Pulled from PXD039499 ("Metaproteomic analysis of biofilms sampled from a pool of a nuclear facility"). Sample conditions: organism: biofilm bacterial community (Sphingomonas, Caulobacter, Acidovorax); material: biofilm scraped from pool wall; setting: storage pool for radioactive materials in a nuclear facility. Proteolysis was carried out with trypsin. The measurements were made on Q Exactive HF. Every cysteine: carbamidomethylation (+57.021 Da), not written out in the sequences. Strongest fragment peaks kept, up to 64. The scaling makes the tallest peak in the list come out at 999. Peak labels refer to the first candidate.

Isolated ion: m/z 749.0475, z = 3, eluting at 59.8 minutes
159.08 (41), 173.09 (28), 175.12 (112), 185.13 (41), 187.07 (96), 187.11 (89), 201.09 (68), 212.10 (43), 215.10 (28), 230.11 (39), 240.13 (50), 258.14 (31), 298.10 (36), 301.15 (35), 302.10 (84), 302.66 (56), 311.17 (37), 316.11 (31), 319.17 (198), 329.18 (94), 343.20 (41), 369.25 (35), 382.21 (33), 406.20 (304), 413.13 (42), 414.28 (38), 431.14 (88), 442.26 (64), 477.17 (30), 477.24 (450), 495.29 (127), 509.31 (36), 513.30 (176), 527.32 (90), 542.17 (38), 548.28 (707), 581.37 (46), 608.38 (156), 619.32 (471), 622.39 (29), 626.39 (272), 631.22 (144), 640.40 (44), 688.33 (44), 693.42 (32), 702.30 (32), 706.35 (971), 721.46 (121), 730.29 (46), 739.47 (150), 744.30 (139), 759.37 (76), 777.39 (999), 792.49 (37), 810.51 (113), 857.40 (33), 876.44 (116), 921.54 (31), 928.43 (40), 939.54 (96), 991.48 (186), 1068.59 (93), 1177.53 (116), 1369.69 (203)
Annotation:
175.12 y(1) +R
319.17 y(3) +GS
406.20 y(4) +S
477.24 y(5) +A
548.28 y(6) +A
619.32 y(7) +A
706.35 y(8) +S
777.39 y(9) +A
876.44 y(10) +V
991.48 y(11) +D
1177.53 y(13) +GE
258.14 b(3) +VGT
329.18 b(4) +A
442.26 b(5) +I
513.30 b(6) +A
626.39 b(7) +L
739.47 b(8) +L
810.51 b(9) +A
939.54 b(10) +E
1068.59 b(11) +E
1369.69 b(14) +GED
301.15 y(7)-H2O++
688.33 y(8)-H2O
759.37 y(9)-H2O
240.13 b(3)-H2O
311.17 b(4)-H2O
495.29 b(6)-H2O
608.38 b(7)-H2O
721.46 b(8)-H2O
792.49 b(9)-H2O
921.54 b(10)-H2O
159.08 GT internal
173.09 TA internal
185.13 AI internal
187.07 EG internal
187.11 DV-CO internal
201.09 AE internal
212.10 GTA-H2O internal
215.10 DV internal
230.11 GTA internal
298.10 EEG-H2O internal
302.10 GED internal
316.11 EEG internal
343.20 GTAI internal
369.25 AIAL internal
431.14 EGED internal
Top candidate: VGTAIALLAEEGEDVASAAASGSR - 99%
Monoisotopic mass: 2244.1234 Da; Mass error: -1.2 ppm; Share of listed intensity explained: 89%; Cleavages seen: 19 of 23; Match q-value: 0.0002; Residues the ladder does not order: V1-T3, G12-E13, G22-S23